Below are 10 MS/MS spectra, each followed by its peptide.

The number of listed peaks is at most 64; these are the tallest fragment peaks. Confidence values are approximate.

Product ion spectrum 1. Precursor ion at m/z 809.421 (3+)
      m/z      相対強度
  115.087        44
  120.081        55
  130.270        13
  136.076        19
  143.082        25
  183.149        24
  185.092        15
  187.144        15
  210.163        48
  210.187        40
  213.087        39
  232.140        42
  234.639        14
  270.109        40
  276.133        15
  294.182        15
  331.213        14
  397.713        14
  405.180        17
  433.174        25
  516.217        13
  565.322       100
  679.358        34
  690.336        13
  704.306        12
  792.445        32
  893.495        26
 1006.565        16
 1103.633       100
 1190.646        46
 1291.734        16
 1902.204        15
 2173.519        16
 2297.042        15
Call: AAPDGYTLGFAATSPLTLNPHVGR
Estimated probability: 99%
Alternative assignments: nothing close
Assigned peaks:
y2: 232.140
y3: 331.213
y4 2+: 234.639
y5: 565.322
y6: 679.358
y7: 792.445
y8: 893.495
y9: 1006.565
y10: 1103.633
y11: 1190.646
y12: 1291.734
b2: 143.082
a2: 115.087
int(SP): 185.092
int(PD): 213.087
int(PDG): 270.109
int(GFA): 276.133
int(PDGY): 433.174
immonium F: 120.081
immonium Y: 136.076

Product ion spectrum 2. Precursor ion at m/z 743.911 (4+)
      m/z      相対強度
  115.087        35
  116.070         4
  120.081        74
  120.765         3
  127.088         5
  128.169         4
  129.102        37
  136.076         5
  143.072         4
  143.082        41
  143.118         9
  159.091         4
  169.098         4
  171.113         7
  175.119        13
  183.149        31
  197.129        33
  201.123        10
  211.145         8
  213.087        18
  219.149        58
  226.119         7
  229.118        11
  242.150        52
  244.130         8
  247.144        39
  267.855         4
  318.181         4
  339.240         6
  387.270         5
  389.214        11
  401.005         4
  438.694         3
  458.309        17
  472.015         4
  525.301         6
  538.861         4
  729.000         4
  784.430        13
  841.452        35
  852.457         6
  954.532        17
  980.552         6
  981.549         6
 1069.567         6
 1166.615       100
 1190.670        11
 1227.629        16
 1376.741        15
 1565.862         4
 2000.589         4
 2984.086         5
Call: AAVFVEPGRIELADKPIPDIGPNDALVR
Estimated probability: 90%
Alternative assignments: nothing close
Assigned peaks:
y1: 175.119
y3: 387.270
y4: 458.309
y7: 784.430
y8: 841.452
y9: 954.532
y10: 1069.567
y11: 1166.615
y13: 1376.741
b2: 143.082
b3: 242.150
b4: 389.214
a2: 115.087
int(AV-CO): 143.118
int(AV): 171.113
int(PI-CO): 183.149
int(VE-CO): 201.123
int(PI): 211.145
int(PD): 213.087
int(VF-CO): 219.149
int(VE): 229.118
int(DK): 244.130
int(VF): 247.144
int(AVF): 318.181
int(KPI): 339.240
immonium F: 120.081

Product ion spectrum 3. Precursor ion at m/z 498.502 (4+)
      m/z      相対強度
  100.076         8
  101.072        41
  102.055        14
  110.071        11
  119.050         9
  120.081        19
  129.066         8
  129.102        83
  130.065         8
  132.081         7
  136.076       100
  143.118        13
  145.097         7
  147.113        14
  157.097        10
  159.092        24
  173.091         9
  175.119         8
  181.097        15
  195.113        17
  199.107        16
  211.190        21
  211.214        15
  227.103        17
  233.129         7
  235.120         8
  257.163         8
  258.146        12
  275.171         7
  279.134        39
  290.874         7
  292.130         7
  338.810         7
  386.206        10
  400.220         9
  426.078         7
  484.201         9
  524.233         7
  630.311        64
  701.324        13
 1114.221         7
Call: KAEAWDKYQQLPEEQK
Estimated probability: 90%
Alternative assignments: nothing close
Assigned peaks:
y1: 147.113
y2: 275.171
y5: 630.311
b4: 400.220
b6: 701.324
y1-H2O: 129.102
y2-H2O: 257.163
y2-NH3: 258.146
y3-H2O: 386.206
int(PEEQ): 484.201
immonium Q: 101.072
immonium E: 102.055
immonium Y: 136.076
immonium W: 159.092

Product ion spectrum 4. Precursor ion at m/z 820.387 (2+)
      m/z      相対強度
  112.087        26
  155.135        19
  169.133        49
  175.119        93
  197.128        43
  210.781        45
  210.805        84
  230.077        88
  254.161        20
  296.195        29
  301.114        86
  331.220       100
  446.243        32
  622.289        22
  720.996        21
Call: NDAPVVEEPQDDRR
Estimated probability: 90%
Alternative assignments: nothing close
Assigned peaks:
y1: 175.119
y2: 331.220
y3: 446.243
b2: 230.077
b3: 301.114
int(PV-CO): 169.133
int(PV): 197.128
int(PVV): 296.195
immonium R-NH3: 112.087

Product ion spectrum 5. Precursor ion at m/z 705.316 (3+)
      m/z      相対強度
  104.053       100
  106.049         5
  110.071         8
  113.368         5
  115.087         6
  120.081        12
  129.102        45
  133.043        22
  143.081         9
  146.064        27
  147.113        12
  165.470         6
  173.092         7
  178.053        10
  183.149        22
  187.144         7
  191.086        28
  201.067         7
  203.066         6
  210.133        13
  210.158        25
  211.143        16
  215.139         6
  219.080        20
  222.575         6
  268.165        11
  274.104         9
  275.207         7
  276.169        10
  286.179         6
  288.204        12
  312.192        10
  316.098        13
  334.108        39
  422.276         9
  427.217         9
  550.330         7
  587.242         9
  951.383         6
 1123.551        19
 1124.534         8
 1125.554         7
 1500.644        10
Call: MSDAPLTDC[+57.0215]PSC[+57.0215]GTAGAFKK
Estimated probability: 90%
Alternative assignments: nothing close
Assigned peaks:
y1: 147.113
y2: 275.207
y3: 422.276
y5: 550.330
y11: 1123.551
b2: 219.080
b3: 334.108
y1-H2O: 129.102
b2-H2O: 201.067
b3-H2O: 316.098
a2: 191.086
int(TA): 173.092
int(PL-CO): 183.149
int(LT-CO): 187.144
int(SD): 203.066
int(PL): 211.143
int(LT): 215.139
int(SDA): 274.104
int(FK): 276.169
int(PLT): 312.192
int(PLTD): 427.217
immonium M: 104.053
immonium F: 120.081
immonium C(cam): 133.043

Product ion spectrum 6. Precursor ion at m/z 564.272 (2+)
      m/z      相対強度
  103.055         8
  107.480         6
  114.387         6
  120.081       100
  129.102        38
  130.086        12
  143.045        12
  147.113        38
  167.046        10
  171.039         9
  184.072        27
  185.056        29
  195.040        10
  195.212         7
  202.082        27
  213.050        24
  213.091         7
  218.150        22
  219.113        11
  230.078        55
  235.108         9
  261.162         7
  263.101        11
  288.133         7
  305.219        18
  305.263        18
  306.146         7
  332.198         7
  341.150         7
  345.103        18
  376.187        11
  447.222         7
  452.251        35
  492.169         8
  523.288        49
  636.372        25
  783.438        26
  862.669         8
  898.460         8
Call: NDDFLAFSAK
Estimated probability: 99%
Alternative assignments: nothing close
Assigned peaks:
y1: 147.113
y2: 218.150
y4: 452.251
y5: 523.288
y6: 636.372
y7: 783.438
y8: 898.460
b2: 230.078
b3: 345.103
b4: 492.169
y1-H2O: 129.102
y1-NH3: 130.086
b2-NH3: 213.050
a2: 202.082
int(AF): 219.113
int(FS): 235.108
int(FL): 261.162
int(DF): 263.101
int(AFS-H2O): 288.133
int(AFS): 306.146
int(FLA): 332.198
int(DFL): 376.187
int(DFLA): 447.222
immonium F: 120.081

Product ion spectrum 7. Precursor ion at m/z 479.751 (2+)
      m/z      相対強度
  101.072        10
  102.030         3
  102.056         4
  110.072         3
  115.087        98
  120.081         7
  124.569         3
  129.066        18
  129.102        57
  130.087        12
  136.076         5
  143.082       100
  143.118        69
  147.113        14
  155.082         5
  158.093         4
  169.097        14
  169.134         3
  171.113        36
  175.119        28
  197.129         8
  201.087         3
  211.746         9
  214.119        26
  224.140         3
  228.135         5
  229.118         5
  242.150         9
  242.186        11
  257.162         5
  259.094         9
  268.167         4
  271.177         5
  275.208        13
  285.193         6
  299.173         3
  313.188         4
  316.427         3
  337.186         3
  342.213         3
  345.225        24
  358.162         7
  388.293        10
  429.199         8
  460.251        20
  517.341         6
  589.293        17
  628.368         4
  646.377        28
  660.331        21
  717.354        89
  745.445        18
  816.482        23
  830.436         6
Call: AGLGAEDAVR
Estimated probability: 99%
Alternative assignments: nothing close
Assigned peaks:
y1: 175.119
y3: 345.225
y4: 460.251
y5: 589.293
y6: 660.331
y7: 717.354
y8: 830.436
b2: 129.066
b3: 242.150
b4: 299.173
y1-NH3: 158.093
y2-NH3: 257.162
b3-H2O: 224.140
a2: 101.072
a4: 271.177
int(GLG): 228.135
immonium E: 102.056

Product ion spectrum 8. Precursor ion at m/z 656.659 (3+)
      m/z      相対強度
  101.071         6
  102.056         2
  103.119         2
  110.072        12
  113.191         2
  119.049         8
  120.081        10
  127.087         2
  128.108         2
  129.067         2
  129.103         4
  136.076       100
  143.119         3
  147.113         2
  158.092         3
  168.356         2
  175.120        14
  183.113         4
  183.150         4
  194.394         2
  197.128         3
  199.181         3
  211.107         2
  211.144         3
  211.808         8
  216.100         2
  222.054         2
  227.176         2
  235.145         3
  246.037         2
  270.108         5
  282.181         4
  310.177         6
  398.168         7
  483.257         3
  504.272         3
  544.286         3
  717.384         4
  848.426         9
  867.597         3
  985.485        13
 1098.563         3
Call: [-17.0265]-QVVYPGDQLHMNVTVER
Estimated probability: 99%
Alternative assignments: nothing close
Assigned peaks:
y1: 175.120
y4: 504.272
y6: 717.384
y7: 848.426
y8: 985.485
y9: 1098.563
b2: 211.107
b3: 310.177
y1-NH3: 158.092
a2: 183.113
a3: 282.181
int(PGD): 270.108
int(PGDQ): 398.168
immonium Q: 101.071
immonium E: 102.056
immonium H: 110.072
immonium Y: 136.076

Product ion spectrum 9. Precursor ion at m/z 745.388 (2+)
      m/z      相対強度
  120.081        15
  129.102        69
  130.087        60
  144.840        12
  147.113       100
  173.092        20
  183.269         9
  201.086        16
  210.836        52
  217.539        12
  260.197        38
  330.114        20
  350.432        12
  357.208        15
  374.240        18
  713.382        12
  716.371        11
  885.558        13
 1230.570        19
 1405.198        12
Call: EAM[+15.9949]AADRELLNIK
Estimated probability: 90%
Alternative assignments: nothing close
Assigned peaks:
y1: 147.113
y2: 260.197
y3: 374.240
y7: 885.558
b2: 201.086
b11: 1230.570
y1-H2O: 129.102
y1-NH3: 130.087
y3-NH3: 357.208
b3-H2O: 330.114
a2: 173.092

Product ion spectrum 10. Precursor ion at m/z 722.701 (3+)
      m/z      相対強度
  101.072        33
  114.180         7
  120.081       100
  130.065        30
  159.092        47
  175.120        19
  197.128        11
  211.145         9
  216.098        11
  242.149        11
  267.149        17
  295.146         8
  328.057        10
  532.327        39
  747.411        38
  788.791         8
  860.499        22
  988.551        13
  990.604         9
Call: FFNNNNWQLQLSQPLFR
Estimated probability: 90%
Alternative assignments: nothing close
Assigned peaks:
y1: 175.120
y4: 532.327
y6: 747.411
y7: 860.499
y8: 988.551
b2: 295.146
a2: 267.149
int(PL): 211.145
int(SQ): 216.098
int(QL): 242.149
immonium Q: 101.072
immonium F: 120.081
immonium W: 159.092

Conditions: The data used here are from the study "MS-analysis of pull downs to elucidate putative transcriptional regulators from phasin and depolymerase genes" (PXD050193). The material is from Cupriavidus necator H16. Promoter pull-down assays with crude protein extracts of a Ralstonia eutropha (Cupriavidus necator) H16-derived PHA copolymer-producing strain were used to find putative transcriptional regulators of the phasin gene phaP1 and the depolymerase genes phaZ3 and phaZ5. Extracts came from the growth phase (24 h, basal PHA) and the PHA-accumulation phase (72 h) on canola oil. Peptides were generated by digestion with trypsin. Instrument for these spectra: Q Exactive HF. The peak lists were processed by MaxQuant, which moves fragments of known charge to their 1+ m/z.